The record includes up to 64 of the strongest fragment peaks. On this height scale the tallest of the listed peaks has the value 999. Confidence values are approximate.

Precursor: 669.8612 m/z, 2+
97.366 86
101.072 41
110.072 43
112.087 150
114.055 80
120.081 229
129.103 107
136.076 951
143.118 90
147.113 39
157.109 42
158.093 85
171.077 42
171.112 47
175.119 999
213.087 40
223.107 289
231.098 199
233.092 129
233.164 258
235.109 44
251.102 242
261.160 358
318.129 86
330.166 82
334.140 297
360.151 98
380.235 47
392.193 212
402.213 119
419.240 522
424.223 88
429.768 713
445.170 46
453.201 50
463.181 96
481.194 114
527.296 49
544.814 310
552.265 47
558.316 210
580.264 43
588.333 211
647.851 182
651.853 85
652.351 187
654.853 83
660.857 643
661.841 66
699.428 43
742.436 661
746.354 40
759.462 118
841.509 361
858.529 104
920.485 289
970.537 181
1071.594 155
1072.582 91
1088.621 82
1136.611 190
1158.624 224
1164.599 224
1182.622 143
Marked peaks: 112.087 = imm. R-NH3, 120.081 = imm. F, 136.076 = imm. Y, 143.118 = VA-CO internal, 157.109 = y1-H2O, 158.093 = y1-NH3, 171.112 = VA internal, 175.119 = y1, 213.087 = TE-H2O internal, 223.107 = a2, 231.098 = TE internal, 233.092 = b2-H2O, 251.102 = b2, 318.129 = STE internal, 330.166 = TEV internal, 334.140 = b3-H2O, 380.235 = y6^2, 402.213 = y3-NH3, 419.240 = y3, 429.768 = y7^2, 453.201 = a4, 463.181 = b4-H2O, 481.194 = b4, 544.814 = y9^2, 552.265 = a5, 558.316 = y4-NH3, 580.264 = b5, 588.333 = y10^2, 660.857 = precursor-H2O^2, 742.436 = y6-NH3, 759.462 = y6, 841.509 = y7-NH3, 858.529 = y7, 920.485 = b8, 1071.594 = y9-NH3, 1088.621 = y9, 1136.611 = a10, 1158.624 = y10-NH3, 1164.599 = b10
Rank 1: YSTEVALRPFR [99%]
Modifications: none; Monoisotopic mass: 1337.7092 Da; Backbone bonds with an ion: 6 of 10; Source protein: Single-stranded DNA-binding protein (Pden_3806, A1B8M8); Protein's organism: Paracoccus denitrificans; Observed mass: 1337.708 Da; Residues whose order the peaks leave open: T3-E4, A6-R8, P9-F10

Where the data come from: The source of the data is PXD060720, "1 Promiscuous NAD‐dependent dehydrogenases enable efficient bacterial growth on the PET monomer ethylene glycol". Organism of origin: Paracoccus denitrificans SD1. Sample conditions: material: cells. The proteins were cleaved with trypsin. Fragmentation by HCD; spectra measured on Orbitrap Exploris 480.